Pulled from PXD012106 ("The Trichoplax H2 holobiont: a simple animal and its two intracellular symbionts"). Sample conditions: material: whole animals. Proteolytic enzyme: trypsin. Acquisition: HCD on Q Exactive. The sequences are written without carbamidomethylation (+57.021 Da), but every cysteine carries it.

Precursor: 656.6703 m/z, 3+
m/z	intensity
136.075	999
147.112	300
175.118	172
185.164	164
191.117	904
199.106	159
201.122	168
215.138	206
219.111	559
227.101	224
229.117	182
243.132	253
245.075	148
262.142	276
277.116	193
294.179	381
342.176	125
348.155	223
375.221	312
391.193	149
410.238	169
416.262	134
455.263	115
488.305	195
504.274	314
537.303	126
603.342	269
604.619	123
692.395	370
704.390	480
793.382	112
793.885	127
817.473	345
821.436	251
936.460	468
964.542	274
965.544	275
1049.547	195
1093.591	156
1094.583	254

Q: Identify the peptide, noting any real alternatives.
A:
1. LGGNLVDSYLDEGFLLDK	99%

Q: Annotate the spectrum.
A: immonium Y 136.08, y1 147.11, b4 342.18, y3 375.22, b5 455.26, y4 488.31, b6-17 537.30, y6 692.40, y7 821.44, y8 936.46, y9 1049.55

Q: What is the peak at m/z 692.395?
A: m/z 692.395 is y6: the last 6 residues (GFLLDK), charge 1+.

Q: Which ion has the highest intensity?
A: At m/z 136.075: immonium Y, corresponding to the immonium ion of tyrosine.

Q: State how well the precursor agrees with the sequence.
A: From the calculated m/z, 656.6702, an error of +0.2 ppm follows.

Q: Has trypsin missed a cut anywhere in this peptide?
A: There are none.